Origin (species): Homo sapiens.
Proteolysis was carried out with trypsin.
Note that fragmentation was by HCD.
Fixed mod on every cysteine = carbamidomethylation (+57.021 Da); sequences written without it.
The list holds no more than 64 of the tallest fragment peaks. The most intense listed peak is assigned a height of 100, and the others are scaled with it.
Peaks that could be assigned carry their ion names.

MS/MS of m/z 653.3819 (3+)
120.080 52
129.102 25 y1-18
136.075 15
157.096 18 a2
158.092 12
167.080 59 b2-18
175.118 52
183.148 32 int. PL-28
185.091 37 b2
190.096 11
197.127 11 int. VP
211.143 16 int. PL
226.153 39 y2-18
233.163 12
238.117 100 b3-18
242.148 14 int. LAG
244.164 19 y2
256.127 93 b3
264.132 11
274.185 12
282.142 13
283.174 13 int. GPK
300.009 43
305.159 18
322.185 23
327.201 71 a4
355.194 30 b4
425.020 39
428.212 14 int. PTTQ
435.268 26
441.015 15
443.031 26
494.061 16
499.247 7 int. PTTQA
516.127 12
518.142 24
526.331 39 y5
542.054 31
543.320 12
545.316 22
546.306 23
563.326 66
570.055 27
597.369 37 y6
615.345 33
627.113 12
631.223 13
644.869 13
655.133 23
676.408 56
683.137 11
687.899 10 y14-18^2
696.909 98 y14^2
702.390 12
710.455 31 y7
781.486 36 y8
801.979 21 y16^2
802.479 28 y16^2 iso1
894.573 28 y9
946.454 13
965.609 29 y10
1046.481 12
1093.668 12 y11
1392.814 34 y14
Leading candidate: PSAVPLPTTQALALAGPKPK via the M+1 peak - probable, 90%
Elemental formula: C90H153N23O25; Protein: Serine/threonine-protein kinase MRCK beta (CDC42BPB, Q9Y5S2); Species: Homo sapiens; Neutral mass: 1957.124 Da (M+1 peak); Residues whose order the peaks leave open: P1-S2, P5-L6, P7-T9, G16-K18, P19-K20